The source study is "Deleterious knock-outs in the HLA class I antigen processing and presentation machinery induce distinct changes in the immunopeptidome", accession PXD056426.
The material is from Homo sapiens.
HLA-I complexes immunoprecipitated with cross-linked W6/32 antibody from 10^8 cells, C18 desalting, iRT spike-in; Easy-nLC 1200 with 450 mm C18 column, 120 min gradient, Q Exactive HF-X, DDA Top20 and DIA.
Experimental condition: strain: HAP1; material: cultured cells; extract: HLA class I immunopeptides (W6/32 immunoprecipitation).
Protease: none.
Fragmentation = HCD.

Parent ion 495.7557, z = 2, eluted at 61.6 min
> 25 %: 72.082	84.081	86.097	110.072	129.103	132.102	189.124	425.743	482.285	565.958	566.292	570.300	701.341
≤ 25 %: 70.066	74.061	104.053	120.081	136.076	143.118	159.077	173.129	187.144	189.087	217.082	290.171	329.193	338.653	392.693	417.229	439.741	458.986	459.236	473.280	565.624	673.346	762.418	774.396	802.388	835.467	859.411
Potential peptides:
1. REINGMTGL (99%)
PTMs: none
Molecular formula: C40H71N13O14S
Mass error: +0.4 ppm
Intensity explained: 40%
Bonds covered: 4 of 8
Source protein: Ubiquitin-like modifier-activating enzyme 6 (UBA6, A0AVT1)
Position in protein: 248-256
Stretches of unproven order: R1-G5
Assigned peaks: y1 132.102, y2 189.124, y3 290.171, b5 570.300, b6 701.341, b7 802.388, b8 859.411, b7-H2O^2 392.693, a6 673.346, a7 774.396, Imm-T 74.061, Imm-L/I 86.097, Imm-M 104.053